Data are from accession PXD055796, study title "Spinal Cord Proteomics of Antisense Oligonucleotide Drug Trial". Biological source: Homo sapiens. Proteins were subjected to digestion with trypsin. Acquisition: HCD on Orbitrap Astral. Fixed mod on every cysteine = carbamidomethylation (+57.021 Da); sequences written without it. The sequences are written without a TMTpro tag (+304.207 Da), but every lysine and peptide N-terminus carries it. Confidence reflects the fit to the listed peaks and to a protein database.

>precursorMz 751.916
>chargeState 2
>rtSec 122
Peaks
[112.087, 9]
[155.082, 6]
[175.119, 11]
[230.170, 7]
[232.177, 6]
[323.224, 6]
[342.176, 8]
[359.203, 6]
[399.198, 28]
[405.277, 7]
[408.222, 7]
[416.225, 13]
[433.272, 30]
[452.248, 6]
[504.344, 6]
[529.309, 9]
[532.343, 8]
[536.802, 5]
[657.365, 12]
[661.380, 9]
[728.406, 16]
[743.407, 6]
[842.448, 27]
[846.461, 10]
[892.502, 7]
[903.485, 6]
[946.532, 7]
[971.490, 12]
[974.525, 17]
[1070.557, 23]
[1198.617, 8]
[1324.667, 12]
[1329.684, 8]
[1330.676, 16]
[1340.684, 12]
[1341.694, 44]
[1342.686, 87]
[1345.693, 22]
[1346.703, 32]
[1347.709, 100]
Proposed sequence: QVENAGAIGPSR
Est. probability: 0.99
Formula: C57[13C]7H108N18[15N]2O21; Theoretical neutral mass: 1501.8173 Da; Share of listed intensity explained: 42%; Backbone bonds with an ion: 10 of 11; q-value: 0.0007; Species: Homo sapiens; Neutral mass: 1501.817 Da
Assignments: 175.12 y1, 359.20 y3, 416.23 y4, 529.31 y5, 657.37 y7, 728.41 y8, 842.45 y9, 971.49 y10, 1070.56 y11, 433.27 b1, 532.34 b2, 661.38 b3, 846.46 b5, 903.49 b6, 974.53 b7, 342.18 y3-NH3, 399.20 y4-NH3, 405.28 a1, 504.34 a2, 946.53 a7, 743.41 parent-NH3 2+, 112.09 imm R-NH3